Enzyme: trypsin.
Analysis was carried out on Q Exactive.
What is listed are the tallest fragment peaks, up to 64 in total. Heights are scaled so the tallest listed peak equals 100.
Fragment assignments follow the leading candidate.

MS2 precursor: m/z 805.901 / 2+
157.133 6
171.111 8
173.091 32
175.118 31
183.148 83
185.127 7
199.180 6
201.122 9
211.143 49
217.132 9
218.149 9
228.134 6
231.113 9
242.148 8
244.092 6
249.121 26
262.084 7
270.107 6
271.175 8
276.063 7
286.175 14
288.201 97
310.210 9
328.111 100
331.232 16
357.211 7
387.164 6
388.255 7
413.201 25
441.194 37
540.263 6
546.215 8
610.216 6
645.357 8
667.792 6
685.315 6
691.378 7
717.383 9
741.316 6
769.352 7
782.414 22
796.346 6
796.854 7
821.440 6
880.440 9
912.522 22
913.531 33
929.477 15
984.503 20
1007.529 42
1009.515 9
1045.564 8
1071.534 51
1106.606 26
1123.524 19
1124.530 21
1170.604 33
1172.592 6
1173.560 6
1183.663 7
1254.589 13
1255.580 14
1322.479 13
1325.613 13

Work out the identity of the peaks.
{"175.12": "y1 +R", "288.20": "y2 +L", "717.38": "y6", "880.44": "y7 +Y", "1123.52": "y9 +DQ", "1254.59": "y10 +M", "1325.61": "y11 +A", "173.09": "b2 +TA", "286.18": "b3 +L", "357.21": "b4 +A", "271.18": "y2-17", "1124.53": "y9 iso1"}

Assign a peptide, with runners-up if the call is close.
{"TALAMDQYSNDLLR": 0.90}

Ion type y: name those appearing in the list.
y1, y2, y6, y7, y9, y10 and y11.

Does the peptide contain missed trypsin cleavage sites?
Zero.

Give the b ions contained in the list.
b2, b3 and b4.

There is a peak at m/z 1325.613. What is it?
m/z 1325.613: y11, the last 11 residues (AMDQYSNDLLR), charge 1+.